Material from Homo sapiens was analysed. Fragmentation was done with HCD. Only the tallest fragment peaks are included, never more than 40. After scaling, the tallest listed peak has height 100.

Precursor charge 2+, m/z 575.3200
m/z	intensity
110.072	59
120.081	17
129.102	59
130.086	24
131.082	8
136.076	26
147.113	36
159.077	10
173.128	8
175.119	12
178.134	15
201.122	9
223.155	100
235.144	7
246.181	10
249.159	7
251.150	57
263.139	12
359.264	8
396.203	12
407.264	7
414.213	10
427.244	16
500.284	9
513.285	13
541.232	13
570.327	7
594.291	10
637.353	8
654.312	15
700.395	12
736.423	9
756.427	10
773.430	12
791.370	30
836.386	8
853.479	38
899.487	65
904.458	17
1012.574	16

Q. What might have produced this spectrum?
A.
1) HIYVYDLVK, firm, 99%

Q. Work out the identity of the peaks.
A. y_1+ 147.113; y_2+ 246.181; y_3+ 359.264; y_5+ 637.353; y_6+ 736.423; y_7+ 899.487; y_8+ 1012.574; b_2+ 251.150; b_3+ 414.213; b_4+ 513.285; b_6+ 791.370; b_7+ 904.458; y_1-H2O+ 129.102; y_1-NH3+ 130.086; b_3-H2O+ 396.203; a_2+ 223.155; YV-CO internal 235.144; YV internal 263.139; YVYD internal 541.232; H immonium 110.072; Y immonium 136.076

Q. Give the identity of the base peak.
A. The peak at m/z 223.155 belongs to a_2+, i.e. the first 2 residues (HI), charge 1+, minus CO.

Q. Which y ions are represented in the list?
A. y1, y2, y3, y5, y6, y7 and y8.

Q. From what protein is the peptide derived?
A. Spindlin-2A (SPIN2A, Q99865), residues 248 to 256; number of other genes with the same peptide: 3.